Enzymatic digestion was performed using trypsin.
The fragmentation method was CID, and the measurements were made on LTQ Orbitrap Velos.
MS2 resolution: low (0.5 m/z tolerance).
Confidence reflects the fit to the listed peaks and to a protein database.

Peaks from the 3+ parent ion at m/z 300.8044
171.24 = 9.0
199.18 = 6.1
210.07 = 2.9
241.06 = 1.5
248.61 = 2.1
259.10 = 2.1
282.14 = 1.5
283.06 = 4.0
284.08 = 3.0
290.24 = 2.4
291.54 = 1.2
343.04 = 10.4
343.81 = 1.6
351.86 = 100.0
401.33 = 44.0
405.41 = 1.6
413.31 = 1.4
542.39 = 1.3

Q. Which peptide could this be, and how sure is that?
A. VVC(cam)HDDR (0.99)

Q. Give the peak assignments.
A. 351.86 y5 2+; 401.33 y6 2+; 343.04 y5-H2O 2+ or y5-NH3 2+; 171.24 a2; 199.18 b2; 290.24 y2; 248.61 b4 2+; 542.39 y4

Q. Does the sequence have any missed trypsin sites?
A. Missed sites: 0.

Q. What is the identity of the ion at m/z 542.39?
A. Assignment for m/z 542.39: y4, i.e. the last 4 residues (HDDR), charge 1+.